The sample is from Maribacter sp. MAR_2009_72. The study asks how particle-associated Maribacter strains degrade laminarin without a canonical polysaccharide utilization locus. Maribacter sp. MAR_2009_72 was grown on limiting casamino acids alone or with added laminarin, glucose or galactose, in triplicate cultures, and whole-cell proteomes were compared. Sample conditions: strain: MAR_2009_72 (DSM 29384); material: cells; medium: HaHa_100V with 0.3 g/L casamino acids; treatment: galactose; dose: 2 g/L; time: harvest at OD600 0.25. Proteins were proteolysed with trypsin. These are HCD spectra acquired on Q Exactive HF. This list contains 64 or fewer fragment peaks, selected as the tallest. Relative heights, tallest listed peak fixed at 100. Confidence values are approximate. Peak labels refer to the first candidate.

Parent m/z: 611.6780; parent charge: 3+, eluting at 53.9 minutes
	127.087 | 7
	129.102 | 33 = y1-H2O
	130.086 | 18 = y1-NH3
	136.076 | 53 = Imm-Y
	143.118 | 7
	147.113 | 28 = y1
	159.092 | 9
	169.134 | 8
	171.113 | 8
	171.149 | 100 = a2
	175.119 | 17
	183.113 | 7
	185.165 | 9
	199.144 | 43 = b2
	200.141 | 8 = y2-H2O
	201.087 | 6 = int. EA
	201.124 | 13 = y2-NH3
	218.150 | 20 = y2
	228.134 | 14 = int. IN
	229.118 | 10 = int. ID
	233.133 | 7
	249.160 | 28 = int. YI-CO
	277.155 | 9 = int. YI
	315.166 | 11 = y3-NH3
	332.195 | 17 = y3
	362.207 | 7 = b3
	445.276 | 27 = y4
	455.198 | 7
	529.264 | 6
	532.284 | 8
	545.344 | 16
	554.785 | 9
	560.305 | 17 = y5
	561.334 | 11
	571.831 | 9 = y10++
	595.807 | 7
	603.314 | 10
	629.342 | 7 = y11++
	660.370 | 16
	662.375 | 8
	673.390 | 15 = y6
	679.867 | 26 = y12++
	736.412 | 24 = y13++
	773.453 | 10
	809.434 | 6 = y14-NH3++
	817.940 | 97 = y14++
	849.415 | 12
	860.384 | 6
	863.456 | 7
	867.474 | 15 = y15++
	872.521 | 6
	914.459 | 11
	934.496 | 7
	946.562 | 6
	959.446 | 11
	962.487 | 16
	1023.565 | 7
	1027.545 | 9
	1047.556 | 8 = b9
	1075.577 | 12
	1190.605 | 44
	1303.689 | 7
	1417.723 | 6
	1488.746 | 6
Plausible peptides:
- VVYITDREAIIDINAK - 50%
- VVYLTDREAIIDINAK - 50%
The sequence fits with Ile and with Leu.